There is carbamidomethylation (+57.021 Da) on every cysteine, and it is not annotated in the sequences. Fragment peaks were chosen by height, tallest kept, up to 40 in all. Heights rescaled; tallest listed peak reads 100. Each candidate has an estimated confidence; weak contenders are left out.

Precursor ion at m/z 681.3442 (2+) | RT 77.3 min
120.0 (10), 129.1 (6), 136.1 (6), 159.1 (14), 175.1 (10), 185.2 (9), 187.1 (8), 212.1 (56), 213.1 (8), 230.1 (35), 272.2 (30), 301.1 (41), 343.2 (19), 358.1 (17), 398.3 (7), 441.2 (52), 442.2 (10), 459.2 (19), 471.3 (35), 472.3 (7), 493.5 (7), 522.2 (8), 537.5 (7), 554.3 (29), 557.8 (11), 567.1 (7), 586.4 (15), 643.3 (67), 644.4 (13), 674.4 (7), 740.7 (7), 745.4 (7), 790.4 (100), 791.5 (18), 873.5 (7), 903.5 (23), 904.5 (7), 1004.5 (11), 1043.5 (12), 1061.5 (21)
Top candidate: (+43.01)-SVAGTLFGDQAPR
Certainty: 0.90
PTMs: carbamylation on the N-terminus | Calculated mass: 1360.6735 Da | Explained intensity: 86% | Observed mass: 1360.674 Da
Peaks accounted for: {"y1 +R": 175.1, "y2 +P": 272.2, "y3 +A": 343.2, "y4 +Q": 471.3, "y5 +D": 586.4, "y6 +G": 643.3, "y7 +F": 790.4, "y8 +L": 903.5, "y9 +T": 1004.5, "y10 +G": 1061.5, "b2 +(+43.01)-SV": 230.1, "b3 +A": 301.1, "b4 +G": 358.1, "b5 +T": 459.2, "y10-H2O": 1043.5, "y11-H2O++": 557.8, "b2-H2O": 212.1, "b5-H2O": 441.2, "b6-H2O": 554.3, "b9-H2O": 873.5, "immonium F": 120.0, "b5-H2O isotope": 442.2, "y4 isotope": 472.3, "y6 isotope": 644.4, "y7 isotope": 791.5, "y8 isotope": 904.5}

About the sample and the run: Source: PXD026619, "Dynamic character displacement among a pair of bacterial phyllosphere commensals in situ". The study's record names Rhizobium sp. Leaf68 and Sphingomonas sp. Leaf257. Digestion was done with trypsin. Recorded with HCD fragmentation (instrument: Orbitrap Fusion). Fragments were measured at unit resolution, so match them within 0.5 m/z.